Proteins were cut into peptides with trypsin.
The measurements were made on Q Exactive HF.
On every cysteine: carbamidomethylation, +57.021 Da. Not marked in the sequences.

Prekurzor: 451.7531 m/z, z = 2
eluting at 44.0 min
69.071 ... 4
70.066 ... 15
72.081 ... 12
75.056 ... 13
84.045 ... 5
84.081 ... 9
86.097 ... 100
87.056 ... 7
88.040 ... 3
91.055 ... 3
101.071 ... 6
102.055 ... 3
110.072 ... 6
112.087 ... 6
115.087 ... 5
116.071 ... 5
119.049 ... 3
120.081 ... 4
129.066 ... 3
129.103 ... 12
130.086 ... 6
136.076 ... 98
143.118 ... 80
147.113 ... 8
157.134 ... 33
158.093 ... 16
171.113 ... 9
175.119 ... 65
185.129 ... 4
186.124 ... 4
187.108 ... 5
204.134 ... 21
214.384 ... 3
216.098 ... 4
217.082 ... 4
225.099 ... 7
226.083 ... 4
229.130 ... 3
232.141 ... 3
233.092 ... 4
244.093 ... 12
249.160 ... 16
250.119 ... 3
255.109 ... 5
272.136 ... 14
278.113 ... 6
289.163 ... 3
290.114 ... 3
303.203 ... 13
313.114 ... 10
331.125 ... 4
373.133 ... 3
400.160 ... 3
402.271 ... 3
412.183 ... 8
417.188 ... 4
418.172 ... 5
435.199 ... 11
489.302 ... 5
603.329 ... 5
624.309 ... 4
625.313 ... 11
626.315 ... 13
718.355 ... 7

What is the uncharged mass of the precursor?
That works out to 901.492 Da: (m/z − 1.00728) × 2.

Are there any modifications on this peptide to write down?
Modifications to report: none.

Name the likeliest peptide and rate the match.
GINESVVGK
Certainty: very likely
Other possibilities: none

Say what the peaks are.
72.081	imm. V
84.045	imm. E-H2O
84.081	imm. K-NH3
86.097	imm. L/I
87.056	imm. N
102.055	imm. E
129.103	y1-H2O+
130.086	y1-NH3+
143.118	a2+
147.113	y1+
171.113	b2+
186.124	y2-H2O+
187.108	y2-NH3+
204.134	y2+
303.203	y3+
313.114	int(NES-H2O)
331.125	int(NES)
402.271	y4+
489.302	y5+

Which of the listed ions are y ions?
y1, y2, y3, y4 and y5.

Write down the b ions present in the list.
b2.